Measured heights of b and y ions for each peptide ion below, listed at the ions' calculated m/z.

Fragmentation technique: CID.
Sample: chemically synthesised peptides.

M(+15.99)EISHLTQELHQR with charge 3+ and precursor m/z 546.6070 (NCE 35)
220.622 5 y3++
277.085 19 b2
303.178 14 y2
341.685 3 y5++
390.169 16 b3
405.714 8 y6++
414.700 5 b7++
440.236 35 y3
456.238 14 y7++
478.729 3 b8++
512.780 11 y8++
553.320 11 y4
581.310 24 y9++
614.260 3 b5
624.826 59 y10++
668.322 11 b11++
681.368 100 y11++
682.363 32 y5
727.344 5 b6
732.351 5 b12++
745.889 27 y12++
810.422 14 y6
828.392 5 b7
911.469 8 y7
1085.493 5 b9

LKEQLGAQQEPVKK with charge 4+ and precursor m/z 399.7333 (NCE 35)
147.113 6 y1
157.781 1 y4+++
186.118 1 b3++
200.795 5 y5+++
236.168 10 y4++
242.186 6 b2
243.482 4 y6+++
250.147 2 b4++
275.208 8 y2
286.168 3 y7+++
300.689 3 y5++
306.689 17 b5++
309.847 7 y8+++
328.854 11 y9+++
335.200 5 b6++
364.719 14 y6++
366.549 9 y10+++
370.719 21 b7++
371.229 11 b3
374.276 3 y3
409.235 1 y11+++
428.748 18 y7++
434.748 11 b8++
452.249 35 y12+++
464.267 40 y8++
471.329 32 y4
483.940 8 b13+++
492.777 100 y9++
494.947 63 y13+++
498.777 16 b9++
499.287 21 b4
549.319 19 y10++
563.299 4 b10++
600.372 3 y5
611.825 3 b11++
612.372 6 b5
613.349 3 y11++
669.393 3 b6
728.430 4 y6
868.489 1 b8

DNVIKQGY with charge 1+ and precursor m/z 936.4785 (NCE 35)
329.146 37 b3
367.161 5 y3
442.230 40 b4
495.256 51 y4
570.325 8 b5
608.340 25 y5
698.383 100 b6
707.409 5 y6
755.405 25 b7
821.452 50 y7

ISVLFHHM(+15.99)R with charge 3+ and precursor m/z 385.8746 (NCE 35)
201.123 9 b2
372.174 7 y5++
428.716 14 y6++
459.213 1 y3
478.250 83 y7++
521.766 100 y8++

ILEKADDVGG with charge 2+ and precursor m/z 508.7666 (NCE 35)
227.175 29 b2
232.129 4 y3
335.692 2 b6++
347.156 4 y4
356.218 9 b3
393.206 6 b7++
395.682 3 y8++
442.740 27 b8++
452.225 8 y9++
462.183 23 y5
471.251 60 b9++
484.313 8 b4
533.220 3 y6
555.350 6 b5
661.315 12 y7
670.377 10 b6
785.404 22 b7
790.358 100 y8
884.472 89 b8
903.442 11 y9

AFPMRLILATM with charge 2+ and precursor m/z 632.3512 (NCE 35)
219.113 2 b2
251.106 14 y2
322.143 7 y3
435.227 12 y4
471.783 2 b8++
507.302 7 b9++
523.298 100 y9++
548.311 11 y5
557.826 41 b10++
603.307 5 b5
716.391 3 b6
817.496 1 y7
829.475 32 b7
942.559 32 b8
1013.596 30 b9
1045.590 11 y9
1114.644 3 b10

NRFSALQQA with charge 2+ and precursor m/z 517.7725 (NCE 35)
218.114 19 y2
271.151 12 b2
345.190 6 b6++
346.172 16 y3
409.219 30 b7++
418.220 13 b3
459.256 21 y4
473.249 100 b8++
505.252 9 b4
530.293 5 y5
576.289 25 b5
617.325 3 y6
689.373 59 b6
764.394 12 y7
817.432 59 b7

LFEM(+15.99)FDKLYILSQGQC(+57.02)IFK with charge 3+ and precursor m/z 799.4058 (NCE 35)
261.160 2 b2
294.181 14 y2
390.202 6 b3
407.265 6 y3
440.721 2 y7++
484.237 10 y8++
520.760 1 b8++
537.238 4 b4
540.779 10 y9++
567.296 32 y4
597.321 6 y10++
602.291 20 b9++
658.833 58 b10++
678.853 4 y11++
684.306 9 b5
695.354 19 y5
715.375 54 b11++
735.395 11 y12++
752.376 100 y6
758.891 37 b12++
822.921 26 b13++
851.431 23 b14++
856.956 1 y14++
880.435 40 y7
915.461 39 b15++
927.428 8 b7
930.490 3 y15++
967.467 73 y8
995.476 26 b16++
1004.008 6 y16++
1040.512 12 b8
1052.018 54 b17++
1068.529 10 y17++
1080.551 17 y9
1125.552 76 b18++
1142.063 3 y18++
1193.635 4 y10
1203.575 23 b9
1316.660 31 b10
1429.744 11 b11
1516.776 3 b12

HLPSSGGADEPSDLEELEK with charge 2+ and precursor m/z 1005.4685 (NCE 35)
389.239 2 y3
518.282 4 y4
647.325 2 y5
707.347 2 b8
746.831 1 b15++
760.409 13 y6
811.352 2 b16++
822.374 18 b9
867.894 2 b17++
875.436 2 y7
880.397 100 y17++
932.416 2 b18++
936.939 19 y18++
951.417 16 b10
962.468 1 y8
1059.520 24 y9
1188.563 23 y10
1250.528 10 b13
1303.590 6 y11
1363.612 3 b14
1374.627 2 y12
1431.649 3 y13
1488.670 4 y14
1492.655 4 b15
1575.702 3 y15
1621.698 3 b16
1662.734 2 y16
1734.782 3 b17
1759.787 74 y17
1863.824 3 b18

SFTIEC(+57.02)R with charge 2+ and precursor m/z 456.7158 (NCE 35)
175.119 1 y1
235.108 35 b2
335.150 9 y2
336.155 18 b3
339.666 16 y5++
413.200 2 y6++
449.239 7 b4
464.192 30 y3
577.276 27 y4
578.282 9 b5
678.324 100 y5